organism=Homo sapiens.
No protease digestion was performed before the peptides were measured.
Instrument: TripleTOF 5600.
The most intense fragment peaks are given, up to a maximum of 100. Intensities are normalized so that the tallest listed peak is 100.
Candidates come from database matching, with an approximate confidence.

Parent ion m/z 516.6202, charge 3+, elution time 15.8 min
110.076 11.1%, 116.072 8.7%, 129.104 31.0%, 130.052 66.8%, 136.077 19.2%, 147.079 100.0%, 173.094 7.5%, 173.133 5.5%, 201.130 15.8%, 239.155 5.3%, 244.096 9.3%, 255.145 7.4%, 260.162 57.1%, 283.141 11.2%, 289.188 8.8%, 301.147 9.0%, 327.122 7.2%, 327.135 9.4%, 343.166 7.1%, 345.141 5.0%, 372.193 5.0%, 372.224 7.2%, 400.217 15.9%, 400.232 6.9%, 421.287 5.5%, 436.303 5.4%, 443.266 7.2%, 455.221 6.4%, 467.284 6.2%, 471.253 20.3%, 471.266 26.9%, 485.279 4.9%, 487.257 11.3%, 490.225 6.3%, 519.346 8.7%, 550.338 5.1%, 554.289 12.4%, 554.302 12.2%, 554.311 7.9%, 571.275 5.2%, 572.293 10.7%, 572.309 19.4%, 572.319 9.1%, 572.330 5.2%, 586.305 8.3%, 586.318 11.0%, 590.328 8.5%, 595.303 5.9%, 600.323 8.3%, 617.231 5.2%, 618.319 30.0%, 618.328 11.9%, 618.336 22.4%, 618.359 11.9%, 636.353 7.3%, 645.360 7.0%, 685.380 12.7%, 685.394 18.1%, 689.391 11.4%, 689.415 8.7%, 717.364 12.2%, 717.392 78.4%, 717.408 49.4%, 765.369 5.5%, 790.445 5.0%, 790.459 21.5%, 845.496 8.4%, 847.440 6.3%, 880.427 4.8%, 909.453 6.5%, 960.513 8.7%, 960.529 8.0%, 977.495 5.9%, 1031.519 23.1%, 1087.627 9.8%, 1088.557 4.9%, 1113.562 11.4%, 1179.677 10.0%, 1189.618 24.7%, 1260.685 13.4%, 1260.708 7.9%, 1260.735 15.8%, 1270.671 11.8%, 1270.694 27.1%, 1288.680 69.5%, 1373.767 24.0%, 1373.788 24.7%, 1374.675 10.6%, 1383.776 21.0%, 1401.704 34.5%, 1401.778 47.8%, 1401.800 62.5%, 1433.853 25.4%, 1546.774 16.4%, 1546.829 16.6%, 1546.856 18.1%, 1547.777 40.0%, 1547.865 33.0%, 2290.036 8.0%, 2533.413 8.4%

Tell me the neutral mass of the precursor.
M = (m/z − 1.00728) × 3 = 1546.839 Da.

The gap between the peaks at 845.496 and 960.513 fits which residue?
Here the gap is 115.017, a match for aspartate (D) with its residue mass of 115.027.

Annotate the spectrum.
147.079 [y1 +Q], 260.162 [y2 +I], 301.147 [b3 +KGD], 400.217 [b4 +V], 471.253 [b5 +A], 618.328 [b6 +F], 717.392 [b7 +V], 845.496 [b8 +K], 960.513 [b9 +D], 1088.557 [b10 +Q], 1189.618 [b11 +T], 595.303 [b11^2], 1288.680 [b12 +V], 1401.778 [b13 +I], 130.052 [y1-17], 443.266 [y4-17], 1401.704 [y13-18], 283.141 [b3-18], 600.323 [b6-18], 586.305 [b11-18^2], 1270.671 [b12-18], 636.353 [b12-17^2], 1383.776 [b13-18], 372.224 [a4], 590.328 [a6], 689.391 [a7], 1260.685 [a12], 1373.767 [a13], 327.135 [internal DQT-18], 343.166 [internal GDVA], 345.141 [internal DQT], 372.193 [internal KDQ]

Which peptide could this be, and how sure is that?
KGDVAFVKDQTVIQ, firm